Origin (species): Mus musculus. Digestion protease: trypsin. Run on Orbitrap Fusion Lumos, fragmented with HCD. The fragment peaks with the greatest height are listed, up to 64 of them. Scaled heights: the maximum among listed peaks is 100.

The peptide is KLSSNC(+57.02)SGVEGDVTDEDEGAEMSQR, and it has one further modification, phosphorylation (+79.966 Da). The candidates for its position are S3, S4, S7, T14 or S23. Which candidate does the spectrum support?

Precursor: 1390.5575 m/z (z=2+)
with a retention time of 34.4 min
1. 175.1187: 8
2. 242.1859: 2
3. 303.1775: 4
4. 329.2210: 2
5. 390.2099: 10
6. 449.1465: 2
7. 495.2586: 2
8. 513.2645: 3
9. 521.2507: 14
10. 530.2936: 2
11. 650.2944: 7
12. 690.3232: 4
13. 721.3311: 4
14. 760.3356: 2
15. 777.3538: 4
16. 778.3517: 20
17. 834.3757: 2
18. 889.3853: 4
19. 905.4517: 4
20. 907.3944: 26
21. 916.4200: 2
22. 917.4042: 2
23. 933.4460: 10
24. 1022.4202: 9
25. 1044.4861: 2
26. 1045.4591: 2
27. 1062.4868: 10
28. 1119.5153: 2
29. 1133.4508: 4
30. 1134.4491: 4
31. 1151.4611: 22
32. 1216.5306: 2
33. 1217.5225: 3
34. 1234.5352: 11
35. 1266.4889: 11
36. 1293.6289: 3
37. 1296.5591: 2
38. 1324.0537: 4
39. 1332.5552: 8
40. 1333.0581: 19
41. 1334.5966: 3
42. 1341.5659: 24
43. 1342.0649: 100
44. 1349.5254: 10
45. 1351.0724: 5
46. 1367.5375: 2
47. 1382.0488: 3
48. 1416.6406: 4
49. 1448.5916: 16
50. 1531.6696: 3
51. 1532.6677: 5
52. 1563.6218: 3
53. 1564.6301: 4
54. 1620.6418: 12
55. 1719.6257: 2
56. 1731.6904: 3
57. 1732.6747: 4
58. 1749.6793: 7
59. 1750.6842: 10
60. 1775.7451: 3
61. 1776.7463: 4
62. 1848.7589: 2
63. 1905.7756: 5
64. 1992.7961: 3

The modification lies on T14, hence KLSSNC(+57.02)SGVEGDVT(+79.97)DEDEGAEMSQR. The site that agrees with b9 at 933.4460, b10 at 1062.4868 and b12 at 1234.5352 is T14 and not S7. The modification must be on T14, not on S23, to fit y7 at 778.3517, y8 at 907.3944 and y10 at 1151.4611. Fits T14, not S4: b9 at 933.4460, b10 at 1062.4868 and b12 at 1234.5352.

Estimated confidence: 99%
Assignments: 175.1187 y1, 303.1775 y2, 390.2099 y3, 521.2507 y4, 650.2944 y5, 721.3311 y6, 778.3517 y7, 907.3944 y8, 1022.4202 y9, 1151.4611 y10, 1266.4889 y11, 242.1859 b2, 329.2210 b3, 530.2936 b5, 690.3232 b6, 777.3538 b7, 834.3757 b8, 933.4460 b9, 1062.4868 b10, 1119.5153 b11, 1234.5352 b12, 889.3853 y8-H2O, 1133.4508 y10-H2O, 1349.5254 y12-H3PO4, 1448.5916 y13-H3PO4, 1563.6218 y14-H3PO4, 1620.6418 y15-H3PO4, 1749.6793 y16-H3PO4, 1848.7589 y17-H3PO4, 1905.7756 y18-H3PO4, 1992.7961 y19-H3PO4, 513.2645 b5-NH3, 760.3356 b7-NH3, 916.4200 b9-NH3, 1044.4861 b10-H2O, 1045.4591 b10-NH3, 1216.5306 b12-H2O, 1416.6406 b14-H3PO4, 1531.6696 b15-H3PO4, 1775.7451 b17-H3PO4, 905.4517 a9, 1341.5659 parent-H3PO4²⁺, 1382.0488 parent-NH3²⁺, 449.1465 SSNC(+57.02) internal, 1134.4491 y10-H2O iso1, 1532.6677 b15-H3PO4 iso1, 1564.6301 y14-H3PO4 iso1, 1750.6842 y16-H3PO4 iso1, 1776.7463 b17-H3PO4 iso1